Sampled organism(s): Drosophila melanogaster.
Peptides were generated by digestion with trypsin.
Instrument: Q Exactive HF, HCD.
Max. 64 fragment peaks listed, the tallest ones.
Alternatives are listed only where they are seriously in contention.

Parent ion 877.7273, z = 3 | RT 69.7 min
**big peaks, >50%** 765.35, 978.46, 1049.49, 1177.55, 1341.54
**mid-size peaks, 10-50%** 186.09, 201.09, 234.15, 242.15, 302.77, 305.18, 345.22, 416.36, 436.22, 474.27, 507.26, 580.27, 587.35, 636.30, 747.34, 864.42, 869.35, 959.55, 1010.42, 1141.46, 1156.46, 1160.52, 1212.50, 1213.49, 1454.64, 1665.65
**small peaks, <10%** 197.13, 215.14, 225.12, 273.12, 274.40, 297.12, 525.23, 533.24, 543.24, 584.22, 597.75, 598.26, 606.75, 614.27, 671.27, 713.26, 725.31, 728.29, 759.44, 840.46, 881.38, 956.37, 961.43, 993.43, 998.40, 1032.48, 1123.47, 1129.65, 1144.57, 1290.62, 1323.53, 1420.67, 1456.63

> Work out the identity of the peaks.
234.15 y2
305.18 y3
436.22 y4
507.26 y5
636.30 y6
765.35 y7
864.42 y8
978.46 y9
1049.49 y10
1177.55 y11
186.09 b2
273.12 b3
881.38 b9
1010.42 b10
1141.46 b11
1212.50 b12
606.75 b12++
1341.54 b13
671.27 b13++
1454.64 b14
747.34 y7-H2O
961.43 y9-NH3
1032.48 y10-NH3
1160.52 y11-NH3
580.27 y11-H2O++
993.43 y18-NH3++
597.75 b12-H2O++
1323.53 b13-H2O
201.09 int. AE
242.15 int. IQ

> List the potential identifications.
GQSAEGVHDEMAEIQANVEEAMASK - confident

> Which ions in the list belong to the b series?
b2, b3, b9, b10, b11, b12, b13 and b14.

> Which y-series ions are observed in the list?
y2, y3, y4, y5, y6, y7, y8, y9, y10 and y11.

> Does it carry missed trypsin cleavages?
None present.